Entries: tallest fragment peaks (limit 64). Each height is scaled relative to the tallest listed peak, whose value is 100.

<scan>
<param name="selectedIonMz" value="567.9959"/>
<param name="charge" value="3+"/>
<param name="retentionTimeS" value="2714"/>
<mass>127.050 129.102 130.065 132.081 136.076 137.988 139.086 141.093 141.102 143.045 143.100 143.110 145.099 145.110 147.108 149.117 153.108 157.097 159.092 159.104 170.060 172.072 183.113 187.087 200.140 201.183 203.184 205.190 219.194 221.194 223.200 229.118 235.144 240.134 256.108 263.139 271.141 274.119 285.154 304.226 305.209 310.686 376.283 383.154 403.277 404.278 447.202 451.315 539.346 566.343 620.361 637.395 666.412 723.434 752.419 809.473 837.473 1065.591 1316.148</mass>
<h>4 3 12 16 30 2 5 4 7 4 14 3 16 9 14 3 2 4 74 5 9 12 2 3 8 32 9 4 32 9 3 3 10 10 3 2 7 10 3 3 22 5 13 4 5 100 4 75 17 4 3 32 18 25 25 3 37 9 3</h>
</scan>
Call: [iTRAQ8plex]-VYVGNLDWK[iTRAQ8plex]
Match confidence: toss-up
Other contenders: [iTRAQ8plex]-VYVGNIDWK[iTRAQ8plex] [toss-up]
Precursor neutral mass: 1700.966 Da
Peak identities for the first candidate: 129.102 is internal-VG-CO | 136.076 is imm. Y | 157.097 is internal-VG | 159.092 is imm. W | 172.072 is internal-GN | 229.118 is internal-LD | 235.144 is internal-YV-CO | 263.139 is internal-YV | 271.141 is internal-VGN | 285.154 is internal-GNL | 305.209 is tag ion | 310.686 is y2-NH3++ | 376.283 is a1 | 404.278 is b1 | 451.315 is y1 | 539.346 is a2 | 620.361 is y2-NH3 | 637.395 is y2 | 666.412 is b3 | 723.434 is b4 | 752.419 is y3 | 837.473 is b5 | 1065.591 is b7

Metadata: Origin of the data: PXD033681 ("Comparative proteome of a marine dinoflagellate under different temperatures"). Source species: Prorocentrum donghaiense. Sample conditions: material: cells; medium: K medium in filtered seawater (30 psu); itraq mix: 19, 22, 25 and 28 °C, two biological replicates each. Protease used: trypsin. Instrument used: Q Exactive. Fragmentation used: HCD.